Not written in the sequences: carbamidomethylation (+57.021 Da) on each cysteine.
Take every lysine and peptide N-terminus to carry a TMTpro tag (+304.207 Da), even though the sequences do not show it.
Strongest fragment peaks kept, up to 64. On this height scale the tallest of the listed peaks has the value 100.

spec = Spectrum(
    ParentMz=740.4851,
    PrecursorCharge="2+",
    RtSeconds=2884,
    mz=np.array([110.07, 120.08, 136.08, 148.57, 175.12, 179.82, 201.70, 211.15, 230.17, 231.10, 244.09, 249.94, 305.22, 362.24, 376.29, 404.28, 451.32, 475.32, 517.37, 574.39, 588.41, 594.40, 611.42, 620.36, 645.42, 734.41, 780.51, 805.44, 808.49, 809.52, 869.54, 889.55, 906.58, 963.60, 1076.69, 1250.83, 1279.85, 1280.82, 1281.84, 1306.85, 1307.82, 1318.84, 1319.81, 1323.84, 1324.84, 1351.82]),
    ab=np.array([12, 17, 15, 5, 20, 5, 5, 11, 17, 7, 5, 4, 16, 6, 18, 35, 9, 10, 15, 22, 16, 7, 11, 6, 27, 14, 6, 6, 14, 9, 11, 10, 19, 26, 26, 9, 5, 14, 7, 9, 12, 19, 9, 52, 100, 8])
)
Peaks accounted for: y1+ +R at 175.12; y5+ at 611.42; y7+ +PT at 809.52; y8+ +P at 906.58; y9+ +G at 963.60; y10+ +L at 1076.69; b1+ +V at 404.28; b2+ +L at 517.37; b3+ +G at 574.39; b6+ +PPT at 869.54; y5-NH3+ at 594.40; y8-NH3+ at 889.55; a1+ at 376.29; tag ion at 305.22
Leading candidate: VLGPPTPLILR
Conf.: near certain, 99%
PTMs: only the fixed ones
Formula: C64[13C]7H123N15[15N]2O16
Mass error: +3.2 ppm
Explained intensity: 35%
Backbone bonds with an ion: 6 of 10
From protein: Contactin-4 (Cntn4, Q69Z26)
Protein positions: 205-215
Measured neutral mass: 1478.956 Da

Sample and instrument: This sample is of Mus musculus origin. The sample: material: medial prefrontal cortex. Digestion of the proteins employed trypsin. The instrument in this experiment was Orbitrap Fusion Lumos.